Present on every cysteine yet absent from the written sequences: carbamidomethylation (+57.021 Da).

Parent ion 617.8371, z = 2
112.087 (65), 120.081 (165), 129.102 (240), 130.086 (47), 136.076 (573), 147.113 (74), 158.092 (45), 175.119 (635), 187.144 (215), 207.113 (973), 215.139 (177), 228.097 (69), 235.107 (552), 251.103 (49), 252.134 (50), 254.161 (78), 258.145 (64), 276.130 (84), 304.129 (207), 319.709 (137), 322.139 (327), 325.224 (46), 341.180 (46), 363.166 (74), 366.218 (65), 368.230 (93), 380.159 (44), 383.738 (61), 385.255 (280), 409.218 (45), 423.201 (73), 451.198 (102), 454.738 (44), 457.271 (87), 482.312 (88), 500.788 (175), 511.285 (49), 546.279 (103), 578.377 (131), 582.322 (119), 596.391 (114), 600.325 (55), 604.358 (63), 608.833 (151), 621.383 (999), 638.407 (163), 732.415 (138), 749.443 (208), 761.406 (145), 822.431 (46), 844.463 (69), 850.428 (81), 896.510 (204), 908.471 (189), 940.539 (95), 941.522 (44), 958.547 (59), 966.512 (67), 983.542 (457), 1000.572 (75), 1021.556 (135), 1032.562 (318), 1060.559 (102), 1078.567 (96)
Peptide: AYSFQPRPLR
Estimated confidence: 99%
Other possibilities: n/a
Matched intensity: 72%
Bond coverage: 7 of 9
Order not fixed by the main ion series: P6-R7, P8-L9
Ions assigned:
- y5-17, 621.383
- a2, 207.113
- y1, 175.119
- immonium Y, 136.076
- b2, 235.107
- y8-17, 983.542
- b3, 322.139
- a9, 1032.562
- y3, 385.255
- y6-17, 749.443
- b3-18, 304.129
- y7-17, 896.510
- y8^2, 500.788
- immonium F, 120.081
- y5, 638.407
- p-18^2, 608.833
- y5^2, 319.709
- y9^2, 582.322
- b4-18, 451.198
- b9, 1060.559
- y3-17, 368.230
- y7^2, 457.271
- b7, 850.428
- internal PR, 254.161
- y8, 1000.572
- internal SFQ, 363.166
- immonium R-17, 112.087
- y6^2, 383.738
- internal YS, 251.103
- a7, 822.431
- y1-17, 158.092

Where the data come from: Experimental condition: run type: standard. The fragments were produced by HCD. These are synthetic peptides, not a digest.